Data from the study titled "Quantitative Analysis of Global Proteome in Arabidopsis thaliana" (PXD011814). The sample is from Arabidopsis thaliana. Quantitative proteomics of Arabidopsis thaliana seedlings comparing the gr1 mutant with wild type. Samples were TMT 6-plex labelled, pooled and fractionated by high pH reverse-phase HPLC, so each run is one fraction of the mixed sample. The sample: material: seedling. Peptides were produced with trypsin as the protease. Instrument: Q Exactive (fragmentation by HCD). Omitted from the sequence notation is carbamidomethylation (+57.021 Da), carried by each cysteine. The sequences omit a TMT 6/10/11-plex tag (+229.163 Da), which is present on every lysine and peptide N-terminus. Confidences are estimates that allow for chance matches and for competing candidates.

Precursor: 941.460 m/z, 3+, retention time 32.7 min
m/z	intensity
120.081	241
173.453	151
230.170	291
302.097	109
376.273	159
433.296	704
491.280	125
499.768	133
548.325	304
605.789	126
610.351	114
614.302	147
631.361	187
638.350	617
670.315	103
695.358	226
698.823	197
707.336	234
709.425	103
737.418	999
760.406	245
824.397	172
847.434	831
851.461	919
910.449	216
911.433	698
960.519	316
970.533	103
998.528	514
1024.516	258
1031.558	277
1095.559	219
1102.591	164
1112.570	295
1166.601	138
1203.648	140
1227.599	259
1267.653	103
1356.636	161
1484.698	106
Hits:
1) GFGFVNFNDEGAATAAISEM[Oxidation]DGK (99%)
Elemental formula: C118[13C]8H190N28[15N]2O41S
Calculated mass: 2821.3635 Da
Bonds covered: 18 of 22
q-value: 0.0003
Measured neutral mass: 2821.358 Da
Order not fixed by the main ion series: G1-G3, G11-A12, A13-T14
Annotated peaks: immonium F at 120.081 | tag ion at 230.170 | int. DEG at 302.097 | y1 at 376.273 | y2 at 433.296 | b3 at 491.280 | y3 at 548.325 | a4 at 610.351 | y4-CH4SO at 631.361 | b4 at 638.350 | y4 at 695.358 | a5 at 709.425 | b5 at 737.418 | y5-CH4SO at 760.406 | y5 at 824.397 | y6-CH4SO at 847.434 | b6 at 851.461 | y6 at 911.433 | y7-CH4SO at 960.519 | a7 at 970.533 | b7 at 998.528 | y7 at 1024.516 | y8-CH4SO at 1031.558 | y8 at 1095.559 | y9-CH4SO at 1102.591 | b8 at 1112.570 | y9 at 1166.601 | y10-CH4SO at 1203.648 | b9 at 1227.599 | b10 at 1356.636 | b12 at 1484.698